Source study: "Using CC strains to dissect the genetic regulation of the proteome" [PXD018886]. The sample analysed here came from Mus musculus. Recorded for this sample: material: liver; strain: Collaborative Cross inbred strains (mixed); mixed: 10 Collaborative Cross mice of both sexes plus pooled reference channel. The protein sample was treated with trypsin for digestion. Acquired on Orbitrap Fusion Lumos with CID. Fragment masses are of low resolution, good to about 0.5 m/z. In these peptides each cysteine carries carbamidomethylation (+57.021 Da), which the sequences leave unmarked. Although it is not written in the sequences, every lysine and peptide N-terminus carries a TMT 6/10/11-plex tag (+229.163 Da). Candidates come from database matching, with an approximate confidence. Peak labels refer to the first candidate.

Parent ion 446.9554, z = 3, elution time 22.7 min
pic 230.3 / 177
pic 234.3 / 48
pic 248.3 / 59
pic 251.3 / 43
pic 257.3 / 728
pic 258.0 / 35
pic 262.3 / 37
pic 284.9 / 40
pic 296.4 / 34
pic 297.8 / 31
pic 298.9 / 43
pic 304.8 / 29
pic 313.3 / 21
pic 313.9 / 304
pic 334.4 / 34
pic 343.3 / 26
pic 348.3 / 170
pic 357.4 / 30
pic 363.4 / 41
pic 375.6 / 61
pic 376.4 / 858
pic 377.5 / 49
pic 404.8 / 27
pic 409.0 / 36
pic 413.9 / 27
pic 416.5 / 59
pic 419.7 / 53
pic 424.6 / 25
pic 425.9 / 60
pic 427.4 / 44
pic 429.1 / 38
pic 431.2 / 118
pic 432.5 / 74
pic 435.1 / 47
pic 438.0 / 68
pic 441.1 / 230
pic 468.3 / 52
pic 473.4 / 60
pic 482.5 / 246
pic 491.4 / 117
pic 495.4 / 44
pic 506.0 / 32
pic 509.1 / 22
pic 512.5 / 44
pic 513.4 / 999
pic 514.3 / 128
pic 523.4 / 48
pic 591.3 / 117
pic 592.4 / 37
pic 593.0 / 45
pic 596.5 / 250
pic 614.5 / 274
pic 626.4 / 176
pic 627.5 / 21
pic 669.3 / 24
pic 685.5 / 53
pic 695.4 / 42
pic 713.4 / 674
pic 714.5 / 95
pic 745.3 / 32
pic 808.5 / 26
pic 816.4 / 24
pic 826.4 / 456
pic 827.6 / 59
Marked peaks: 376.4 -> y1 +K | 513.4 -> y2 +H | 626.4 -> y3 +L | 313.9 -> y3(2+) | 614.5 -> b4 | 713.4 -> b5 +V | 482.5 -> b7(2+) +LH | 596.5 -> b4-H2O | 348.3 -> b5-H2O(2+) | 257.3 -> y2(2+) or b3(2+) | 826.4 -> y5 or b6 | 441.1 -> precursor-H2O(3+) | 377.5 -> y1+i | 514.3 -> y2+i | 627.5 -> y3+i | 714.5 -> b5+i
Best hit: VSPTVLHK [99%]
Elemental formula: C56[13C]8H109N13[15N]2O15
Theoretical neutral mass: 1337.8437 Da
Explained intensity: 71%
Taxon: Mus musculus
Neutral mass: 1337.844 Da